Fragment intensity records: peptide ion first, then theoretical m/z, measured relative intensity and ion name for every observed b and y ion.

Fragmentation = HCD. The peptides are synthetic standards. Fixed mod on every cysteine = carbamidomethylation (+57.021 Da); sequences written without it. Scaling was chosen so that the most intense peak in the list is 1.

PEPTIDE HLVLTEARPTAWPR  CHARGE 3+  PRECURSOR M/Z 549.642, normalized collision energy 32
m/z: 175.119; Int: 0.03 = y(1)
m/z: 251.150; Int: 0.29 = b(2)
m/z: 272.172; Int: 0.03 = y(2)
m/z: 350.219; Int: 0.05 = b(3)
m/z: 364.198; Int: 0.01 = y(6)^2
m/z: 458.251; Int: 0.01 = y(3)
m/z: 460.769; Int: 0.02 = b(8)^2
m/z: 463.303; Int: 0.01 = b(4)
m/z: 477.767; Int: 0.21 = y(8)^2
m/z: 529.288; Int: 0.01 = y(4)
m/z: 542.288; Int: 0.01 = y(9)^2
m/z: 592.812; Int: 0.09 = y(10)^2
m/z: 595.338; Int: 0.01 = b(11)^2
m/z: 630.336; Int: 0.02 = y(5)
m/z: 649.354; Int: 0.25 = y(11)^2
m/z: 693.393; Int: 0.02 = b(6)
m/z: 698.888; Int: 1.00 = y(12)^2
m/z: 727.389; Int: 0.10 = y(6)
m/z: 736.904; Int: 0.01 = b(13)^2
m/z: 755.430; Int: 0.51 = y(13)^2

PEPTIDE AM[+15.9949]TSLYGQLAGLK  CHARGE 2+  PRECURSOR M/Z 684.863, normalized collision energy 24
m/z: 147.113; Int: 0.10 = y(1)
m/z: 219.080; Int: 0.65 = b(2)
m/z: 260.197; Int: 0.03 = y(2)
m/z: 317.218; Int: 0.19 = y(3)
m/z: 320.127; Int: 0.31 = b(3)
m/z: 388.255; Int: 0.13 = y(4)
m/z: 407.159; Int: 0.11 = b(4)
m/z: 481.787; Int: 0.02 = y(9)^2
m/z: 501.340; Int: 0.09 = y(5)
m/z: 520.244; Int: 0.12 = b(5)
m/z: 575.827; Int: 0.04 = y(11)^2
m/z: 629.398; Int: 0.05 = y(6)
m/z: 649.345; Int: 0.07 = y(12)^2
m/z: 683.307; Int: 0.08 = b(6)
m/z: 686.420; Int: 0.72 = y(7)
m/z: 740.328; Int: 0.01 = b(7)
m/z: 849.483; Int: 1.00 = y(8)
m/z: 868.387; Int: 0.02 = b(8)
m/z: 962.567; Int: 0.37 = y(9)
m/z: 981.471; Int: 0.02 = b(9)
m/z: 1049.599; Int: 0.44 = y(10)
m/z: 1052.508; Int: 0.03 = b(10)
m/z: 1109.530; Int: 0.01 = b(11)
m/z: 1150.647; Int: 0.90 = y(11)
m/z: 1222.614; Int: 0.02 = b(12)

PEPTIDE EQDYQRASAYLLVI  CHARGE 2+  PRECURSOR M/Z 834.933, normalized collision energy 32
m/z: 132.102; Int: 0.05 = y(1)
m/z: 231.170; Int: 0.54 = y(2)
m/z: 258.108; Int: 0.15 = b(2)
m/z: 344.254; Int: 0.03 = y(3)
m/z: 373.135; Int: 0.04 = b(3)
m/z: 489.717; Int: 0.04 = b(8)^2
m/z: 525.236; Int: 0.57 = b(9)^2
m/z: 606.768; Int: 0.78 = b(10)^2
m/z: 663.310; Int: 0.29 = b(11)^2
m/z: 820.358; Int: 0.12 = b(6)
m/z: 891.396; Int: 0.09 = b(7)
m/z: 978.428; Int: 0.13 = b(8)
m/z: 1049.465; Int: 0.72 = b(9)
m/z: 1212.528; Int: 0.97 = b(10)
m/z: 1325.612; Int: 1.00 = b(11)
m/z: 1438.696; Int: 0.57 = b(12)

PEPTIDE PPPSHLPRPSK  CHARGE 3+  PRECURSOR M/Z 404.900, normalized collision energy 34
m/z: 147.113; Int: 0.06 = y(1)
m/z: 195.113; Int: 0.08 = b(2)
m/z: 258.632; Int: 0.20 = b(5)^2
m/z: 292.679; Int: 0.04 = y(5)^2
m/z: 315.174; Int: 0.01 = b(6)^2
m/z: 331.198; Int: 0.07 = y(3)
m/z: 349.221; Int: 0.02 = y(6)^2
m/z: 379.198; Int: 0.06 = b(4)
m/z: 417.751; Int: 0.15 = y(7)^2
m/z: 461.267; Int: 0.16 = y(8)^2
m/z: 487.299; Int: 0.02 = y(4)
m/z: 509.793; Int: 0.46 = y(9)^2
m/z: 516.257; Int: 0.32 = b(5)
m/z: 558.320; Int: 0.58 = y(10)^2
m/z: 584.352; Int: 1.00 = y(5)
m/z: 697.436; Int: 0.23 = y(6)
m/z: 834.494; Int: 0.07 = y(7)
m/z: 921.526; Int: 0.08 = y(8)
m/z: 1018.579; Int: 0.09 = y(9)

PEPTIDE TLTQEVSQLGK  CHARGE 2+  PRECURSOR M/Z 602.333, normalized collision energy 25
m/z: 147.113; Int: 0.25 = y(1)
m/z: 204.134; Int: 0.40 = y(2)
m/z: 215.139; Int: 0.91 = b(2)
m/z: 316.187; Int: 0.23 = b(3)
m/z: 316.192; Int: 0.23 = y(6)^2
m/z: 317.218; Int: 0.14 = y(3)
m/z: 444.743; Int: 0.15 = y(8)^2
m/z: 445.277; Int: 0.06 = y(4)
m/z: 495.267; Int: 0.98 = y(9)^2
m/z: 532.309; Int: 0.38 = y(5)
m/z: 551.809; Int: 0.10 = y(10)^2
m/z: 573.288; Int: 0.19 = b(5)
m/z: 631.377; Int: 0.41 = y(6)
m/z: 760.420; Int: 0.59 = y(7)
m/z: 888.479; Int: 0.43 = y(8)
m/z: 989.526; Int: 1.00 = y(9)

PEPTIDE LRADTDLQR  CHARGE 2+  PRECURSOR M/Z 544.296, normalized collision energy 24
m/z: 175.119; Int: 0.22 = y(1)
m/z: 270.192; Int: 0.08 = b(2)
m/z: 303.178; Int: 0.01 = y(2)
m/z: 341.230; Int: 0.02 = b(3)
m/z: 393.211; Int: 0.03 = b(7)^2
m/z: 416.262; Int: 1.00 = y(3)
m/z: 456.257; Int: 0.39 = b(4)
m/z: 457.241; Int: 0.07 = b(8)^2
m/z: 487.754; Int: 0.10 = y(8)^2
m/z: 557.304; Int: 0.02 = b(5)
m/z: 632.336; Int: 0.36 = y(5)
m/z: 672.331; Int: 0.95 = b(6)
m/z: 785.415; Int: 0.10 = b(7)
m/z: 818.400; Int: 0.19 = y(7)
m/z: 913.474; Int: 0.18 = b(8)

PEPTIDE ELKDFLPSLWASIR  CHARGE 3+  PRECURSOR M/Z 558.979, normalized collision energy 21
m/z: 175.119; Int: 0.02 = y(1)
m/z: 243.134; Int: 0.02 = b(2)
m/z: 288.203; Int: 0.03 = y(2)
m/z: 316.679; Int: 0.29 = y(5)^2
m/z: 371.229; Int: 0.01 = b(3)
m/z: 373.221; Int: 0.11 = y(6)^2
m/z: 375.235; Int: 0.24 = y(3)
m/z: 422.234; Int: 0.05 = b(7)^2
m/z: 446.272; Int: 0.62 = y(4)
m/z: 465.264; Int: 1.00 = y(8)^2
m/z: 486.256; Int: 0.01 = b(4)
m/z: 521.806; Int: 0.02 = y(9)^2
m/z: 522.292; Int: 0.08 = b(9)^2
m/z: 615.332; Int: 0.11 = b(10)^2
m/z: 632.352; Int: 0.84 = y(5)
m/z: 650.850; Int: 0.03 = b(11)^2
m/z: 694.366; Int: 0.01 = b(12)^2
m/z: 716.901; Int: 0.03 = y(12)^2
m/z: 745.436; Int: 0.10 = y(6)
m/z: 746.408; Int: 0.33 = b(6)
m/z: 832.468; Int: 0.11 = y(7)
m/z: 843.461; Int: 0.01 = b(7)
m/z: 929.520; Int: 0.15 = y(8)
m/z: 930.493; Int: 0.15 = b(8)
m/z: 1043.577; Int: 0.14 = b(9)

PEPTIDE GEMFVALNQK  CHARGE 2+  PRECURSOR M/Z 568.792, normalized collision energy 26
m/z: 147.113; Int: 0.17 = y(1)
m/z: 187.071; Int: 0.45 = b(2)
m/z: 275.171; Int: 0.07 = y(2)
m/z: 318.112; Int: 0.49 = b(3)
m/z: 389.214; Int: 0.31 = y(3)
m/z: 410.240; Int: 0.04 = y(7)^2
m/z: 465.180; Int: 0.17 = b(4)
m/z: 475.760; Int: 0.22 = y(8)^2
m/z: 502.298; Int: 0.32 = y(4)
m/z: 564.249; Int: 0.12 = b(5)
m/z: 573.336; Int: 1.00 = y(5)
m/z: 672.404; Int: 0.88 = y(6)
m/z: 748.370; Int: 0.08 = b(7)
m/z: 819.472; Int: 0.54 = y(7)
m/z: 950.513; Int: 0.20 = y(8)

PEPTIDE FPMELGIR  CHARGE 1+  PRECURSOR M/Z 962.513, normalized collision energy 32
m/z: 175.119; Int: 0.62 = y(1)
m/z: 345.224; Int: 0.19 = y(3)
m/z: 458.309; Int: 1.00 = y(4)
m/z: 505.212; Int: 0.20 = b(4)
m/z: 587.351; Int: 0.11 = y(5)
m/z: 618.296; Int: 0.16 = b(5)
m/z: 675.317; Int: 0.15 = b(6)
m/z: 718.392; Int: 0.10 = y(6)
m/z: 788.401; Int: 0.19 = b(7)